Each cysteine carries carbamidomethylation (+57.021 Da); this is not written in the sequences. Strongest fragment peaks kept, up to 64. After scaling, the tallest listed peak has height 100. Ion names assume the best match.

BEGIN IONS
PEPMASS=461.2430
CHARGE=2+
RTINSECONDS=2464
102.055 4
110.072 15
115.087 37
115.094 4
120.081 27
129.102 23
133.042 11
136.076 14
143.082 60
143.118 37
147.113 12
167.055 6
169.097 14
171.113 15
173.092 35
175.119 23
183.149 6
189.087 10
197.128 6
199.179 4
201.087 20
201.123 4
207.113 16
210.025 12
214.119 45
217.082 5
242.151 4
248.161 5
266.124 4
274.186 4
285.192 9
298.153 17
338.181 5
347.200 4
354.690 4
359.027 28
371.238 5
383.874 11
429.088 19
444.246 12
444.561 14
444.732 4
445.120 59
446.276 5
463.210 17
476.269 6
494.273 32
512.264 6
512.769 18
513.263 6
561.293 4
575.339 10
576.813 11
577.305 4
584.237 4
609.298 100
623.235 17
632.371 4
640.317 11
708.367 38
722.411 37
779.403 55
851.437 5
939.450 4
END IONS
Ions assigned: 175.119 y1; 347.200 y3; 494.273 y4; 609.298 y5; 708.367 y6; 354.690 y6++; 779.403 y7; 143.082 b2; 214.119 b3; 115.087 a2; 143.118 internal AV-CO; 171.113 internal AV; 173.092 internal TA; 242.151 internal AAV; 120.081 imm. F
Suggested sequence: AAAVDFTAR [near certain, 99%]
Calculated mass: 920.4716 Da
Bond coverage: 6 of 8
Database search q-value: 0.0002
Neutral mass: 920.471 Da
Order not fixed by the main ion series: T7-A8

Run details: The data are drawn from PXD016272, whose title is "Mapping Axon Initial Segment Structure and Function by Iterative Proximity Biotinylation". The sample was taken from Rattus norvegicus. The study maps the proteome of the neuronal axon initial segment by proximity biotinylation in cultured rat hippocampal neurons. BirA* was fused to NF186, Ndel1 or Trim46 to target membrane, cytosolic and microtubule compartments, with a non-targeted mutant (NF186 lacking FIGQY) or a reversed fusion orientation as comparison. Biotinylated proteins were captured on streptavidin and quantified by spectral counts. Sample conditions: strain: Sprague-Dawley; material: primary hippocampal neurons; extract: streptavidin pull-down of biotinylated proteins. Cleavage enzyme: trypsin. Ions fragmented via HCD.